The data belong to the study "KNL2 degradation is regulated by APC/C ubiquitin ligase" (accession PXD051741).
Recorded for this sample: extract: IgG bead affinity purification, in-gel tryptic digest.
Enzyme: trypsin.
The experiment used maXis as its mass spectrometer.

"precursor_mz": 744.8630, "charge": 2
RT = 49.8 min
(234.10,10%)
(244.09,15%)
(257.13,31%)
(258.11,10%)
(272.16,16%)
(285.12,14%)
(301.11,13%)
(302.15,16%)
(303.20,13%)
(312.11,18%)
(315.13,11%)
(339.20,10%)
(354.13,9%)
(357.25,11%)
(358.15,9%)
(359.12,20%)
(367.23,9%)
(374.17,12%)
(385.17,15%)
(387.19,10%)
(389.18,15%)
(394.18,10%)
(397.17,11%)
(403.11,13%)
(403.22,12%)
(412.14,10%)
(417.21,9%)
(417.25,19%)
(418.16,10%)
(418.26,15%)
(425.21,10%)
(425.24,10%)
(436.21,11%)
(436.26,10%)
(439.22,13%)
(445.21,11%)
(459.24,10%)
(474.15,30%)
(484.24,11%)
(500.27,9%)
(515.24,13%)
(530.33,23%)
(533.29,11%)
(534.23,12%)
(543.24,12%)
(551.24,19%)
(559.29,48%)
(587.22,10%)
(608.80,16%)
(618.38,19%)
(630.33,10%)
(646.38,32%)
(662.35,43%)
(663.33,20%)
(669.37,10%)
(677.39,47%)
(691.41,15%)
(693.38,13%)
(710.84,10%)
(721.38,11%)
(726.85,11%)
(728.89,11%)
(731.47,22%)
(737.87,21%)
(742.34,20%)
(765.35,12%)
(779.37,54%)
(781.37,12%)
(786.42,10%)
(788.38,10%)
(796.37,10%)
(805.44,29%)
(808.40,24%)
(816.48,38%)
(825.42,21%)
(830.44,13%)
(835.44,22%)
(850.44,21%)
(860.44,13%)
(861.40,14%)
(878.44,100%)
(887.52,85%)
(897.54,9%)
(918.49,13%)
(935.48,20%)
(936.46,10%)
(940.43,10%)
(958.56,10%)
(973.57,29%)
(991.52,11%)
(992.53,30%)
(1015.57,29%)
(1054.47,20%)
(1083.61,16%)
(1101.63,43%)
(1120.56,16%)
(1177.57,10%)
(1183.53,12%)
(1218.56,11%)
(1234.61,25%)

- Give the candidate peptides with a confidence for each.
  AGDN(deam)DGAAAVLDSAIK
Confidence: very high, 98%

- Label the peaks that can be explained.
  887.52 y9, 816.48 y8, 646.38 y6, 474.15 b5, 1015.57 y11, 359.12 b4, 244.09 b3, 418.26 y4, 533.29 y5, 958.56 y10

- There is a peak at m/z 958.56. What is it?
  m/z 958.56 = y10; the last 10 residues (AAAVLDSAIK), charge 1+.

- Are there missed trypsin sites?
  Zero.